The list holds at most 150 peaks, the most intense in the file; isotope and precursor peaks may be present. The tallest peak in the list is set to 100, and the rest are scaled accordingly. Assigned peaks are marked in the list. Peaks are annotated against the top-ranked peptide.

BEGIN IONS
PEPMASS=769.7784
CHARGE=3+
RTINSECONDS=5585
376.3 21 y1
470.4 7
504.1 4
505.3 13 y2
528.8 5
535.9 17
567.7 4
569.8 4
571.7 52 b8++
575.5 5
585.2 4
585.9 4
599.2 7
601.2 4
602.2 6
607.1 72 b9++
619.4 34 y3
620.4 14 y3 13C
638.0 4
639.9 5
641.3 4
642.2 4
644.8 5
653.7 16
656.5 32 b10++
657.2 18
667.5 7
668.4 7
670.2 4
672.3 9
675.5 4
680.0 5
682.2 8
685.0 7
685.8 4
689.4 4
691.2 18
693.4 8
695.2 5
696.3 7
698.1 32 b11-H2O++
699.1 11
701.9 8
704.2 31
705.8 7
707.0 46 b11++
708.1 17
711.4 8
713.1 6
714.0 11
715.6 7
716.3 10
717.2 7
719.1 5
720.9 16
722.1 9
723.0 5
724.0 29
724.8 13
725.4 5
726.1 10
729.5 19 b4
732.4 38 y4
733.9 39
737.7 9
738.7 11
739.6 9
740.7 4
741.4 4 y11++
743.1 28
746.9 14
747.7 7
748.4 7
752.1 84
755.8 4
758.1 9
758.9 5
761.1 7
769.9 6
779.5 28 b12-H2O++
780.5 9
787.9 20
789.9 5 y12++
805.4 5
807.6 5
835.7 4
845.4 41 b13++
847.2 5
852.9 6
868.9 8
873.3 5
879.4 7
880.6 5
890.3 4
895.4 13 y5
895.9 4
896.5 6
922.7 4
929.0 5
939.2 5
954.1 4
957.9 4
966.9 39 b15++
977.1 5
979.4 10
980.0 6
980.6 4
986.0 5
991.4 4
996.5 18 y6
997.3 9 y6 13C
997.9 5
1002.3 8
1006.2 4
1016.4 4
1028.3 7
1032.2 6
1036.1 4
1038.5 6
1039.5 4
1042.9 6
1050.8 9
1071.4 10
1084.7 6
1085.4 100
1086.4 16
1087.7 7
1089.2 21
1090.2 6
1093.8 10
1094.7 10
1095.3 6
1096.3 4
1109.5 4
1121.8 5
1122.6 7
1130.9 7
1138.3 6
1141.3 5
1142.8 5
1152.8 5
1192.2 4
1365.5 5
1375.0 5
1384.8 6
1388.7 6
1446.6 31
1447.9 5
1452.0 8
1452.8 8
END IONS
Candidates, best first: {"(+229.16)-LILC(+57.02)PLMAAVTYINEK(+229.16)": "very likely, 90%"}
Backbone bonds with an ion: 10 of 15
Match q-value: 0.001
Source protein: Serine/threonine-protein kinase PLK1 (Plk1, Q07832)
Protein positions: 541-556
Precursor neutral mass: 2306.313 Da

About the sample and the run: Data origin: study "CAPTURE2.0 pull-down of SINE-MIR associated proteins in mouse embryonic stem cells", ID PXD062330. The material is from Mus musculus. Conditions of this sample: strain: embryonic stem cells; material: cells; extract: CAPTURE2.0 biotin pull-down (biotinylated dCas9 with MIR-targeting sgRNAs). Digest: trypsin. Fragmentation was carried out by CID, with Orbitrap Eclipse as the instrument. Fragment tolerance: 0.5 m/z.